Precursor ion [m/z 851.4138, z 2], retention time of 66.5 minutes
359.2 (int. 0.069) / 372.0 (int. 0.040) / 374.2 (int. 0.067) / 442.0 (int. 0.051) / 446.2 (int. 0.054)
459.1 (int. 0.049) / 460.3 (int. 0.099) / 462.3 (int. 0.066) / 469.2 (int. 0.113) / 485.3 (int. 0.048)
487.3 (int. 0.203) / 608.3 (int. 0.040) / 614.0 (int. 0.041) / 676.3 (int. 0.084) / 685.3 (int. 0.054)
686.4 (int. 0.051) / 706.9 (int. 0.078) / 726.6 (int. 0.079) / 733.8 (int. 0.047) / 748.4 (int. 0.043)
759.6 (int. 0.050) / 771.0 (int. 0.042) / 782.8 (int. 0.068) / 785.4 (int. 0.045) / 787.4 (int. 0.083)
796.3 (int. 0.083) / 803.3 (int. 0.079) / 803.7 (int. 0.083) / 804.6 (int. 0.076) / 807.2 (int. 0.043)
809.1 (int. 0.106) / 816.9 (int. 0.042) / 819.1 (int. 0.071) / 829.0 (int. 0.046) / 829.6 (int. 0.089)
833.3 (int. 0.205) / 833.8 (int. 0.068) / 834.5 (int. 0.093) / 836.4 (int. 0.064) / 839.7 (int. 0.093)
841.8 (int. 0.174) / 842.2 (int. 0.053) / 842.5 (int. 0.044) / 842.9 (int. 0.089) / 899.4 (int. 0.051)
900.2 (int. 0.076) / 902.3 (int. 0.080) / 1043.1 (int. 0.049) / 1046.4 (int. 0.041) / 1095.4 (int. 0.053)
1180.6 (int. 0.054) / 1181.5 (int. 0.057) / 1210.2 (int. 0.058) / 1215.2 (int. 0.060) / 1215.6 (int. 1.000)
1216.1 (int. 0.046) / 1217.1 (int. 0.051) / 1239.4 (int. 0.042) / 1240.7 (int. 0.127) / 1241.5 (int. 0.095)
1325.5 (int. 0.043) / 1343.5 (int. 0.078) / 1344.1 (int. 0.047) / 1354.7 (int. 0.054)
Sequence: LSSAQPTDVEDSLSPR
Conf.: strong
Mods: none
Molecular formula: C70H116N20O29
Monoisotopic mass: 1700.8217 Da
Matched intensity: 32%
Backbone bonds with an ion: 4 of 15
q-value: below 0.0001
From protein: Tim44-like domain-containing protein (AB1Y20_002480, A0AB34JBT2)
Protein positions: 86-101
Interpreted peaks:
359.2 (int. 0.069) "?" / 372.0 (int. 0.040) "?" / 374.2 (int. 0.067) "?" / 442.0 (int. 0.051) "?" / 446.2 (int. 0.054) "?"
459.1 (int. 0.049) "a5" / 460.3 (int. 0.099) "?" / 462.3 (int. 0.066) "?" / 469.2 (int. 0.113) "b5-H2O" / 485.3 (int. 0.048) "?"
487.3 (int. 0.203) "b5" / 608.3 (int. 0.040) "y11++" / 614.0 (int. 0.041) "?" / 676.3 (int. 0.084) "?" / 685.3 (int. 0.054) "b7"
686.4 (int. 0.051) "?" / 706.9 (int. 0.078) "?" / 726.6 (int. 0.079) "?" / 733.8 (int. 0.047) "?" / 748.4 (int. 0.043) "?"
759.6 (int. 0.050) "?" / 771.0 (int. 0.042) "?" / 782.8 (int. 0.068) "?" / 785.4 (int. 0.045) "y7-H2O" / 787.4 (int. 0.083) "?"
796.3 (int. 0.083) "?" / 803.3 (int. 0.079) "y7" / 803.7 (int. 0.083) "?" / 804.6 (int. 0.076) "?" / 807.2 (int. 0.043) "?"
809.1 (int. 0.106) "?" / 816.9 (int. 0.042) "?" / 819.1 (int. 0.071) "?" / 829.0 (int. 0.046) "?" / 829.6 (int. 0.089) "?"
833.3 (int. 0.205) "?" / 833.8 (int. 0.068) "?" / 834.5 (int. 0.093) "?" / 836.4 (int. 0.064) "?" / 839.7 (int. 0.093) "?"
841.8 (int. 0.174) "?" / 842.2 (int. 0.053) "?" / 842.5 (int. 0.044) "?" / 842.9 (int. 0.089) "?" / 899.4 (int. 0.051) "b9"
900.2 (int. 0.076) "?" / 902.3 (int. 0.080) "y8" / 1043.1 (int. 0.049) "?" / 1046.4 (int. 0.041) "?" / 1095.4 (int. 0.053) "?"
1180.6 (int. 0.054) "?" / 1181.5 (int. 0.057) "?" / 1210.2 (int. 0.058) "?" / 1215.2 (int. 0.060) "?" / 1215.6 (int. 1.000) "y11"
1216.1 (int. 0.046) "?" / 1217.1 (int. 0.051) "?" / 1239.4 (int. 0.042) "?" / 1240.7 (int. 0.127) "?" / 1241.5 (int. 0.095) "?"
1325.5 (int. 0.043) "?" / 1343.5 (int. 0.078) "?" / 1344.1 (int. 0.047) "?" / 1354.7 (int. 0.054) "?"

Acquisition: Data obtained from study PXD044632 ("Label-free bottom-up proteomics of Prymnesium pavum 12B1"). Derived from Prymnesium parvum. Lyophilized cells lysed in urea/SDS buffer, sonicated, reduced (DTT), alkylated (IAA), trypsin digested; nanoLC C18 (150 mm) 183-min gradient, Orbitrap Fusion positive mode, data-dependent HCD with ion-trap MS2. Enzymatic digestion was performed using trypsin. Acquisition details: instrument Orbitrap Fusion, fragmentation CID. Fragment masses are of low resolution, good to about 0.5 m/z.